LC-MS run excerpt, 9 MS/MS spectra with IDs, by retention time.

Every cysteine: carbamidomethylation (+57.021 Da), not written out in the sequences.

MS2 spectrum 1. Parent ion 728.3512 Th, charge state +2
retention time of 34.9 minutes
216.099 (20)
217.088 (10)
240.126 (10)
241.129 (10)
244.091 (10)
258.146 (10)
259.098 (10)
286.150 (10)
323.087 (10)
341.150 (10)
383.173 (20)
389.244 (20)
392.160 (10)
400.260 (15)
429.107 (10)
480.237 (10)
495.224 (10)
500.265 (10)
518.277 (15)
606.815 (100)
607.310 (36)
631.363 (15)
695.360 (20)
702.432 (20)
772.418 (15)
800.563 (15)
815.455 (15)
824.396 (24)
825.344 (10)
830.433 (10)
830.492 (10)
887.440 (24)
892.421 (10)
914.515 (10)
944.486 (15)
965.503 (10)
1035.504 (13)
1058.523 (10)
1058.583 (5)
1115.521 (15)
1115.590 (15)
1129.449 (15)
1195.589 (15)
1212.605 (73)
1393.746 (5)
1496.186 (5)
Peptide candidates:
* NEPGNNQALELEK (prob. 90%)
Explained peaks:
216.099 a2
244.091 b2
258.146 y2-18
341.150 b3
389.244 y3
500.265 y4-18
518.277 y4
606.815 y11^2
631.363 y5
825.344 b8
944.486 y8
1058.523 y9
1115.590 y10
1195.589 y11-17
1212.605 y11

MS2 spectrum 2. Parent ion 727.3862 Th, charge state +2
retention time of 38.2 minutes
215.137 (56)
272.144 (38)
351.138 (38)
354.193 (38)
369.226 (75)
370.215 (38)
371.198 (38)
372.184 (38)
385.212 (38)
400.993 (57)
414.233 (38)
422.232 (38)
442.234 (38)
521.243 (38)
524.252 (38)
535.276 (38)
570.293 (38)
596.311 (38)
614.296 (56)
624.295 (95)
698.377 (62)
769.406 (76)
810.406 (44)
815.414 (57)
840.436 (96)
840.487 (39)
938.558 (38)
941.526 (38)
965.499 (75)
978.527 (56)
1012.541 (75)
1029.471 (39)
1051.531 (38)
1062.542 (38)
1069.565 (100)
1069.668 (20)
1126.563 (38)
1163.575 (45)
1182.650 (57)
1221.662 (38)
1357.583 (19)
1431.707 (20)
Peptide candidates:
* AAELGATAAVVESHK (prob. 90%)
Explained peaks:
371.198 y3
385.212 b4
414.233 a5
442.234 b5
535.276 y11^2
596.311 b7-18
698.377 y6
769.406 y7
1012.541 y10
1069.565 y11
1182.650 y12

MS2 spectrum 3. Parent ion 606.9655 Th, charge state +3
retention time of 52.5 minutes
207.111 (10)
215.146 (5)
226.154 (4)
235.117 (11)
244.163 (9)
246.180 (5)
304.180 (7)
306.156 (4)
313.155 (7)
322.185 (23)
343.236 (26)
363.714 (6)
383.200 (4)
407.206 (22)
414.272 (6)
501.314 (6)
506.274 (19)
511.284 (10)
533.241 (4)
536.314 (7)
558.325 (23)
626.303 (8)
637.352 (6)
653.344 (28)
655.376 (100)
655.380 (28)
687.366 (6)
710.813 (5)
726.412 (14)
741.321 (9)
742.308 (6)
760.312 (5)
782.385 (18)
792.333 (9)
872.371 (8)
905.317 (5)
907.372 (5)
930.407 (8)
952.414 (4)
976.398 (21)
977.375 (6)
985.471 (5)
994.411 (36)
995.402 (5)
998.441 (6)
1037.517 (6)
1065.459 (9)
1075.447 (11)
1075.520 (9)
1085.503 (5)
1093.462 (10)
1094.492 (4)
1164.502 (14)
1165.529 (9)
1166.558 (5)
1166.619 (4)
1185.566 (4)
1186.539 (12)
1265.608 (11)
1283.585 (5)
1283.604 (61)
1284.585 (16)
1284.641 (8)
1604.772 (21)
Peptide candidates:
* AYFSHWDSVAPGSAPVK (prob. 99%)
Explained peaks:
207.111 a2
246.180 y2
343.236 y3
363.714 y8^2
414.272 y4
558.325 y6
655.376 y7
726.412 y8
792.333 b6
907.372 b7
976.398 b8-18
994.411 b8
1075.447 b9-18
1093.462 b9
1164.502 b10

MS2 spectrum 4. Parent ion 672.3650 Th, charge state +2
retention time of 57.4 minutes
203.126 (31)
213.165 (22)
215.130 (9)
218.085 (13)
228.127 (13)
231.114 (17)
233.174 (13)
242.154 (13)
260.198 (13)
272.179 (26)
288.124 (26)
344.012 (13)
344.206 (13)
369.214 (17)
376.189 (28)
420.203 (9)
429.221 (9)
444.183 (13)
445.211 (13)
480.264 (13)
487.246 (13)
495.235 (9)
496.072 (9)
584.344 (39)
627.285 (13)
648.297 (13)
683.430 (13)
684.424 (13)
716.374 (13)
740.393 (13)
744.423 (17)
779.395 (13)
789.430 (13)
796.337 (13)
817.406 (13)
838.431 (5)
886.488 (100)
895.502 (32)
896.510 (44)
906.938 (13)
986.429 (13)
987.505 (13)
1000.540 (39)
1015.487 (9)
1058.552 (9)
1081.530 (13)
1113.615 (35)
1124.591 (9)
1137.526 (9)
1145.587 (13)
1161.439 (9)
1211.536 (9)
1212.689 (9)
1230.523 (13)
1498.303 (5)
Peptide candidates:
* MVINPSAEIELK (prob. 99%)
Explained peaks:
231.114 b2
260.198 y2
344.206 b3
789.430 y7
886.488 y8
1000.540 y9
1113.615 y10
1212.689 y11

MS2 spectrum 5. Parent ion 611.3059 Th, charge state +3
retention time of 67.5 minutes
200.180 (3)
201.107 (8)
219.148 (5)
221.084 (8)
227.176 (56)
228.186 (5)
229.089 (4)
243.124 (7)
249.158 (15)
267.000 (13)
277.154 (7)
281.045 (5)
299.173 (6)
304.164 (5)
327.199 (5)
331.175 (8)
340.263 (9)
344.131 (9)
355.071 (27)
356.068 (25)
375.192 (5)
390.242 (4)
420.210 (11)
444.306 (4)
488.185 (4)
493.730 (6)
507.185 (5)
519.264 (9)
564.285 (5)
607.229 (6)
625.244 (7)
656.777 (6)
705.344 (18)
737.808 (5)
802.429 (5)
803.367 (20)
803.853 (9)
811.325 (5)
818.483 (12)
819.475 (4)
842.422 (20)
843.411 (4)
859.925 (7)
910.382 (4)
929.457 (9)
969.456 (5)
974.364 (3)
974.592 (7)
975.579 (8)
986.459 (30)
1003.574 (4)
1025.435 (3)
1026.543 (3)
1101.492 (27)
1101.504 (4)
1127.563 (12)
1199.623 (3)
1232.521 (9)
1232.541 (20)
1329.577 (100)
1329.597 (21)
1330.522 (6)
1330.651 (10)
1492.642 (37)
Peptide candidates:
* ILIYPMDGSHWVNMR (prob. 99%)
Explained peaks:
227.176 b2
249.158 internal IY-28
277.154 internal IY
340.263 b3
344.131 internal PMD
390.242 internal LIY
420.210 y3
493.730 y8^2
519.264 y4
564.285 b10^2
625.244 internal PMDGSH
656.777 y11-17^2
705.344 y5
737.808 y12-18^2
803.367 y13^2
842.422 y6
859.925 y14^2
929.457 y7
986.459 y8
1101.492 y9
1127.563 b10
1232.521 y10
1329.577 y11
1492.642 y12

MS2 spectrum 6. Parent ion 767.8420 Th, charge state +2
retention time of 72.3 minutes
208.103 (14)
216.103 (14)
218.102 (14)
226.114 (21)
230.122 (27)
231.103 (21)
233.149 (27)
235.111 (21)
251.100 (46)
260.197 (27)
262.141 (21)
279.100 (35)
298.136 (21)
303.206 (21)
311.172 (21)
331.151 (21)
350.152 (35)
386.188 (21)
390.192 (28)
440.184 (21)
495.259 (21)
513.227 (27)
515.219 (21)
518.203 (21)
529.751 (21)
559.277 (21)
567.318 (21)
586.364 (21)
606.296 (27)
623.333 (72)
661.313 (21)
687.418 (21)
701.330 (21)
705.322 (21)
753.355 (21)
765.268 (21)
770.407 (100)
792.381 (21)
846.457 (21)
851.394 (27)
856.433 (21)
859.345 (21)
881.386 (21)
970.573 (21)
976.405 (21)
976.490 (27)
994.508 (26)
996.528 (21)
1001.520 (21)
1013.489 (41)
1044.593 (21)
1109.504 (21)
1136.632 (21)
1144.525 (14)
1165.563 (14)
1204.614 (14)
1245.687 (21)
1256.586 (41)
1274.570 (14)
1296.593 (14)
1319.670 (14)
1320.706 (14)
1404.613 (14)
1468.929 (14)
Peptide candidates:
* DYFDSHFGPFFR (prob. 90%)
Explained peaks:
251.100 a2
279.100 b2
606.296 y5-17
623.333 y5
701.330 y11-18^2
770.407 y6
976.490 y8-18
994.508 y8
1109.504 y9
1256.586 y10

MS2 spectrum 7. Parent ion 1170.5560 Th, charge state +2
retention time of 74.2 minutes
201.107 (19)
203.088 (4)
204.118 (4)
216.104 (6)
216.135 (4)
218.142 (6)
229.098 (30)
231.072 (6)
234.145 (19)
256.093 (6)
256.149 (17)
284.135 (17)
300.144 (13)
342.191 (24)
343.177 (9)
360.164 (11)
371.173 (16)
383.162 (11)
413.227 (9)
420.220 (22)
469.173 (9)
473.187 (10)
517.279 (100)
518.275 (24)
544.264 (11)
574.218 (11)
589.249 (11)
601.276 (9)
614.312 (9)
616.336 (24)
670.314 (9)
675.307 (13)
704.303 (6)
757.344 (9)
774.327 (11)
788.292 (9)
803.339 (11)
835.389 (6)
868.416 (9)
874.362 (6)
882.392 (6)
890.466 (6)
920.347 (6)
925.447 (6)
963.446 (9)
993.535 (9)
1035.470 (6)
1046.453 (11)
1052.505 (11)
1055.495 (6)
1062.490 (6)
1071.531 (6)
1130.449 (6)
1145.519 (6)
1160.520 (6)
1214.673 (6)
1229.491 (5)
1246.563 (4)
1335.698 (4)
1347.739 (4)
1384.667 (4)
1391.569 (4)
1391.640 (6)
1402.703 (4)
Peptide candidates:
* AMPMLMSQDNEVTYLVPWSK (prob. 90%)
Explained peaks:
203.088 b2
216.135 y2-18
234.145 y2
371.173 internal PWS
420.220 y3
517.279 y4
544.264 b5
616.336 y5
675.307 b6
993.535 y8
1335.698 y11

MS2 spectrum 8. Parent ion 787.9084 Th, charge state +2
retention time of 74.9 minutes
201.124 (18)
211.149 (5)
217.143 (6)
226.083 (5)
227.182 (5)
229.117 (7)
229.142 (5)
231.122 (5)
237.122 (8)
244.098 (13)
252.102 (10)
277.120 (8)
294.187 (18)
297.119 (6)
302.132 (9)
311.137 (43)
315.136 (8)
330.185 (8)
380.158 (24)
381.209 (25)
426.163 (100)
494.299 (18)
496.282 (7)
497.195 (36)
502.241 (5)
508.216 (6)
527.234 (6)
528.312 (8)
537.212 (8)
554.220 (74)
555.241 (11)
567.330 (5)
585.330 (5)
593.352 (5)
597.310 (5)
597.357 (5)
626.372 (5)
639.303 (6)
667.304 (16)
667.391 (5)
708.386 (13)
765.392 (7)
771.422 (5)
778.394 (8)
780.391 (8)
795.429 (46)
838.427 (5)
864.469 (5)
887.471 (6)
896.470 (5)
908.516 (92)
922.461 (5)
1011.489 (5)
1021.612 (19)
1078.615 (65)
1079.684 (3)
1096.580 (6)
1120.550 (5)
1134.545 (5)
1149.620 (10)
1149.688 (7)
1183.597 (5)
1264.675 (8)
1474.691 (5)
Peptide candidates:
* (-17.03)-QAQDAGLLSDVISFK (prob. 99%)
Explained peaks:
201.124 internal LS
294.187 y2
302.132 internal SDV
311.137 b3
381.209 y3
426.163 b4
494.299 y4
497.195 b5
554.220 b6
667.304 b7
708.386 y6
778.394 y7-17
780.391 b8
795.429 y7
908.516 y8
1021.612 y9
1078.615 y10
1264.675 y12

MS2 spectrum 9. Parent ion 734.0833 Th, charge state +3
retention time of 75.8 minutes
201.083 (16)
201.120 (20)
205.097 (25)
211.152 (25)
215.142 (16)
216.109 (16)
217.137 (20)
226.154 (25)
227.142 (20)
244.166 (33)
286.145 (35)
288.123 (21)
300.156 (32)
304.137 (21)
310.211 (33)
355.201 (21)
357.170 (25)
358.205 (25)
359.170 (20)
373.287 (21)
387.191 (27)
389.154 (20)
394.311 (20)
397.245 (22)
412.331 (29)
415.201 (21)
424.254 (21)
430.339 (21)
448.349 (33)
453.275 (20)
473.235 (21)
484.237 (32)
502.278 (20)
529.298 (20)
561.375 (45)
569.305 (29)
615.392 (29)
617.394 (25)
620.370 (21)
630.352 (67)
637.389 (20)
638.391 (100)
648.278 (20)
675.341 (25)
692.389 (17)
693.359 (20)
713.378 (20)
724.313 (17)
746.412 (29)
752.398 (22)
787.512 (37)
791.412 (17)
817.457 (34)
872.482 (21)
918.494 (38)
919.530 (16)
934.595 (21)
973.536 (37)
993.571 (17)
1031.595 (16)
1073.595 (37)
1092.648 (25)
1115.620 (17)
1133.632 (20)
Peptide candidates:
* ISPVILNTVMTITAAMTAKPK (prob. 90%)
Explained peaks:
201.120 b2
226.154 y2-18
227.142 y2-17
244.166 y2
397.245 b4
746.412 y7
817.457 y8
918.494 y9
1031.595 y10
1115.620 y11-17

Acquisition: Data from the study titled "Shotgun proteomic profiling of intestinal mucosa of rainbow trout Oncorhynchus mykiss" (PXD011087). Taxonomy: Oncorhynchus mykiss. The sample: material: posterior intestinal mucosa; treatment: Yersinia ruckeri biotype 2 (A7959-11) bath exposure; time: 3 days post exposure; extract: FASP tryptic digest. Digestion protease: trypsin. Source instrument: TripleTOF 5600.